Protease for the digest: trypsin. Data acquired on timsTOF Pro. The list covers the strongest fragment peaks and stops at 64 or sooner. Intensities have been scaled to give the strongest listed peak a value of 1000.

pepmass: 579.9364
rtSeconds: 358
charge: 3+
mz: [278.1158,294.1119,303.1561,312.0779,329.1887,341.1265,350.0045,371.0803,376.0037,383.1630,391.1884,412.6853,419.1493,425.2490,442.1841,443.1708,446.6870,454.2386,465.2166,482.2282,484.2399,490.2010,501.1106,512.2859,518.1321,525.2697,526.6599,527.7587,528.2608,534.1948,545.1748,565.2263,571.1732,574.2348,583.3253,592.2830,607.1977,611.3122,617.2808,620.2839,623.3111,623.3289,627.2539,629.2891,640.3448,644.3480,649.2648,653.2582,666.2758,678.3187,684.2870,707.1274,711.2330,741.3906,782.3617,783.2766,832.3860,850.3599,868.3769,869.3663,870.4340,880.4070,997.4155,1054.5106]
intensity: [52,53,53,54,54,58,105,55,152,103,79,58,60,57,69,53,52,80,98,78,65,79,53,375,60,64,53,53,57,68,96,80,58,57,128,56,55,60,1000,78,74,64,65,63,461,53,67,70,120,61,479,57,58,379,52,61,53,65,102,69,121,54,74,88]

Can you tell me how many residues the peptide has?
17 residues in total.

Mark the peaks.
425.2490 is y3; 454.2386 is a5; 482.2282 is b5; 490.2010 is b10-H2O²⁺; 512.2859 is y4; 527.7587 is y10²⁺; 528.2608 is y10²⁺ isotope; 583.3253 is y5; 620.2839 is y12-NH3²⁺; 623.3289 is y6-NH3; 640.3448 is y6; 666.2758 is b7-H2O; 684.2870 is b7; 741.3906 is y7; 782.3617 is b16²⁺; 832.3860 is y16-NH3²⁺; 850.3599 is b9-H2O; 868.3769 is b9; 870.4340 is y8; 997.4155 is b10; 1054.5106 is y10

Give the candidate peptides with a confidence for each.
GSSLHSDPSETGASHLR (near certain, 99%)

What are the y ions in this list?
y3, y4, y5, y6, y7, y8 and y10.